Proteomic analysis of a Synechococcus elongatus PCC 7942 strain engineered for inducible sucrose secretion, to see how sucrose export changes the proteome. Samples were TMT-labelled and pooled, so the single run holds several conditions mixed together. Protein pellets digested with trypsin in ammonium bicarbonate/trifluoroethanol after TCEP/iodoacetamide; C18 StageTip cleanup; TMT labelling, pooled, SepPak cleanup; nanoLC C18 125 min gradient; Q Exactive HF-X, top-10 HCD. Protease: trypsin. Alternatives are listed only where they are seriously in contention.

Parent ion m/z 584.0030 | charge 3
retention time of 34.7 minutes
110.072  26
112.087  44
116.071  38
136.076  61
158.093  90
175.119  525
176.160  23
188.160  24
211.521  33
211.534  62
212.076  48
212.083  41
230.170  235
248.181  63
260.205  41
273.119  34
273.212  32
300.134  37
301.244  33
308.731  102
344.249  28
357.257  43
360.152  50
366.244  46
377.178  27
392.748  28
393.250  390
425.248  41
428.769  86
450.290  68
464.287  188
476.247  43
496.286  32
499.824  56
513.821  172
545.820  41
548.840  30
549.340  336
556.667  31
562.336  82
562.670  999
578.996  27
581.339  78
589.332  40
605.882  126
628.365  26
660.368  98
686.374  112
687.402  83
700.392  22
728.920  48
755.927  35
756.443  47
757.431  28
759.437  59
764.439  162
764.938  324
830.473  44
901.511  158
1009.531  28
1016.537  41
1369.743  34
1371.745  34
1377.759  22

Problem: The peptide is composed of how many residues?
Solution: It has 12 residues.

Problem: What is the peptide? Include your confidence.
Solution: (tmt)-M(ox)K(tmt)DAAVAIVSDR
Estimated probability: 99%

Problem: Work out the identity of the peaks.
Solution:
imm(R-NH3): 112.09
y1-NH3: 158.09
y1: 175.12
tag ion: 230.17
y2-NH3: 273.12
y3-NH3: 360.15
y3: 377.18
b3 2+: 425.25
y4: 476.25
b5 2+: 496.29
b6 2+: 545.82
parent-CH4SO 3+: 562.67
b7 2+: 581.34
y5: 589.33
y6: 660.37
y7: 759.44
y8: 830.47
y9: 901.51
y10: 1016.54